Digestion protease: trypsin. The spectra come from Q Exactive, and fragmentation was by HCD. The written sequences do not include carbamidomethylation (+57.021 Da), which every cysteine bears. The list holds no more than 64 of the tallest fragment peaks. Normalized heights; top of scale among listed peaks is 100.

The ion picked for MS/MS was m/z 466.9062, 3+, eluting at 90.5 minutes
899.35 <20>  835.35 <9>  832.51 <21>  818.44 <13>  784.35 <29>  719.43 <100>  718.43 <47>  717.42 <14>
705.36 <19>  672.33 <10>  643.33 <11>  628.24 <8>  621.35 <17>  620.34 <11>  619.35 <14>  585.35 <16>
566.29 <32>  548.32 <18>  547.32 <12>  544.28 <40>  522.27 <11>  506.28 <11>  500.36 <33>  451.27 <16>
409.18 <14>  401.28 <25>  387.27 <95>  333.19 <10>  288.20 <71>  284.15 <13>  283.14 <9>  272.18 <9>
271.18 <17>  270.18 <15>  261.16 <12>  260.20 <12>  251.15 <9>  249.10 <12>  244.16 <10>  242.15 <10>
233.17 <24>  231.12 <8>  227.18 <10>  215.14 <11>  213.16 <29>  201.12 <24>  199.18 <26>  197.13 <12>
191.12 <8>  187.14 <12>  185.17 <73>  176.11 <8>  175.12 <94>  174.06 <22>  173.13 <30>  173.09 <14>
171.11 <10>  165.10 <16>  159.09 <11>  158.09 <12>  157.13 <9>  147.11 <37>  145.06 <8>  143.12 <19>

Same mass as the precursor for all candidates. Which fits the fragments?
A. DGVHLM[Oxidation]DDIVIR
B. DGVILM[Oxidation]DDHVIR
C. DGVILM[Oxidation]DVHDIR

The answer is A, DGVHLM[Oxidation]DDIVIR.

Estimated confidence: 99%
Annotated peaks:
* 145.06 = a2
* 158.09 = y1-NH3
* 175.12 = y1
* 271.18 = y2-NH3
* 288.20 = y2
* 387.27 = y3
* 409.18 = b4
* 500.36 = y4
* 522.27 = b5
* 835.35 = b8-CH4SO
* 899.35 = b8